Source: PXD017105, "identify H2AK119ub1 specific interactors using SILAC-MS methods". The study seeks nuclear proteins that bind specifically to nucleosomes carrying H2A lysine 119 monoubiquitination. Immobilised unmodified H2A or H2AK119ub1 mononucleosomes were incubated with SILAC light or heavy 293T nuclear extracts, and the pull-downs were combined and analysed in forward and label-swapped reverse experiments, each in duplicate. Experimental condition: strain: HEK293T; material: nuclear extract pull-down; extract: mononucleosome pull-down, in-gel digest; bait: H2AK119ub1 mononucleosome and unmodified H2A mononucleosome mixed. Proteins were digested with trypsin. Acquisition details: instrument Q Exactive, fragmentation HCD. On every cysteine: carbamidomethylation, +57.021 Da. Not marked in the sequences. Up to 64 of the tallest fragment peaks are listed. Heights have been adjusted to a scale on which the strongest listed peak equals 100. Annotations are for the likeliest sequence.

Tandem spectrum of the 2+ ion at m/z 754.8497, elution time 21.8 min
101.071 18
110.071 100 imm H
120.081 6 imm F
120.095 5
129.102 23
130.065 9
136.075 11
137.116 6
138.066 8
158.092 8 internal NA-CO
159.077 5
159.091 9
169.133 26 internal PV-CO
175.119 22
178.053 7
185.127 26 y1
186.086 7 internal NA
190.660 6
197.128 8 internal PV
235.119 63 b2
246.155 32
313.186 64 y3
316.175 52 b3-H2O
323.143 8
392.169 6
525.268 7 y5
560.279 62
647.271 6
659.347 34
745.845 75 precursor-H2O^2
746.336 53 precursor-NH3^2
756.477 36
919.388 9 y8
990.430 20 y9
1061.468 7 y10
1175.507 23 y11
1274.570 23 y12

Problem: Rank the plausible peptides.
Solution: HPVNAACFSPDGAR(+10.01)
Assignment confidence: 0.99

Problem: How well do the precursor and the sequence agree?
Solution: The theoretical m/z is 754.8506, which gives an error of -1.1 ppm.